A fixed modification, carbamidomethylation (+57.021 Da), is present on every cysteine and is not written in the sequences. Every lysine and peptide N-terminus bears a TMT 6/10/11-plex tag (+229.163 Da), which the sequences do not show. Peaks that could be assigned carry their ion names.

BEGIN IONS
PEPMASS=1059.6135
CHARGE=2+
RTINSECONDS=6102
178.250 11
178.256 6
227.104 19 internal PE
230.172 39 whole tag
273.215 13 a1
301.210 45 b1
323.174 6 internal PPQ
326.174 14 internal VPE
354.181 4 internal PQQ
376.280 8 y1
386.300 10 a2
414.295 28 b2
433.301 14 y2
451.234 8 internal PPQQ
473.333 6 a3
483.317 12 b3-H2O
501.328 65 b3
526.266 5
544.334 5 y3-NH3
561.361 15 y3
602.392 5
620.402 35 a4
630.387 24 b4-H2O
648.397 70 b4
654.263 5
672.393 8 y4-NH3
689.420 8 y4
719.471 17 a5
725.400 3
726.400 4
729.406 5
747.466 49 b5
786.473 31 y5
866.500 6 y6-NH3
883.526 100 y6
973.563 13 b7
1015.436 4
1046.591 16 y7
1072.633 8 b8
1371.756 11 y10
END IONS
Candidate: AISFVPEVYPPQQGK
Assignment confidence: high
Modifications: only the fixed ones | Monoisotopic mass: 2117.1927 Da | Precursor error: +9.3 ppm | Backbone bonds with an ion: 13 of 14 | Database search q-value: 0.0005 | Protein match: Rubrerythrin (Dhaf_2235, B8FSQ7) | Taxon: Desulfitobacterium hafniense | Cleavage: one end was not made by the enzyme | Order taken from the database: P6-E7

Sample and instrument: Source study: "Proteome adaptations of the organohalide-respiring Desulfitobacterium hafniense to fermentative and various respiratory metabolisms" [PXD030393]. Sample from Desulfitobacterium hafniense DCB-2. Sample details: strain: DCB-2; material: cells; extract: OFF-Gel peptide fraction; fraction: 07. Digestion was done with trypsin. Fragmentation: HCD; instrument: Orbitrap Fusion Lumos.